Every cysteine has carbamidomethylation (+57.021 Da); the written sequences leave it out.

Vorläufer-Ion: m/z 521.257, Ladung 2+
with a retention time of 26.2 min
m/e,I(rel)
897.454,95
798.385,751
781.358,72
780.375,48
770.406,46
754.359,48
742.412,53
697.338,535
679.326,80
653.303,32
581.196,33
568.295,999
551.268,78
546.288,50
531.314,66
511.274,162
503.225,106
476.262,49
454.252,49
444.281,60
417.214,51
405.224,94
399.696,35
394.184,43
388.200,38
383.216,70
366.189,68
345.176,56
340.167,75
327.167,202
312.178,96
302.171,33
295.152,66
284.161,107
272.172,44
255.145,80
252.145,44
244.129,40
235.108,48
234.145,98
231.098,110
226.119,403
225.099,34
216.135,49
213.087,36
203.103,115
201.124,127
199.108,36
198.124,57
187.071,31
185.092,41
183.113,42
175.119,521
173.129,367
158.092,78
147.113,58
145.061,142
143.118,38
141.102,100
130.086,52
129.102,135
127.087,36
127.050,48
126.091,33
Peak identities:
mz,ion
175.119,y1
312.178,y2
383.216,y3
454.252,y4
511.274,y5
568.295,y6
697.338,y7
798.385,y8
399.696,y8 2+
897.454,y9
145.061,b1
244.129,b2
345.176,b3
158.092,y1-NH3
295.152,y2-NH3
366.189,y3-NH3
551.268,y6-NH3
679.326,y7-H2O
340.167,y7-H2O 2+
780.375,y8-H2O
781.358,y8-NH3
226.119,b2-H2O
327.167,b3-H2O
216.135,a2
173.129,internal VT-CO
183.113,internal VT-H2O
187.071,internal EG
201.124,internal VT
203.103,internal TE-CO
213.087,internal TE-H2O
231.098,internal TE
Proposed sequence: [Carbamyl]-TVTEGGAAHR
Confidence: 0.99
Elemental formula: C41H68N16O16
Monoisotopic mass: 1040.4999 Da
Explained intensity: 75%
Bond coverage: 9 of 9
Neutral mass: 1040.499 Da

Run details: Species sampled: Homo sapiens. The sample: clinical group: histologically normal; time: fetal; material: brain; extract: basic reversed-phase peptide fractionation; method: basic reversed-phase fractionation, LTQ Orbitrap Elite; fraction: 15. Protease for the digest: trypsin. The fragmentation method was HCD.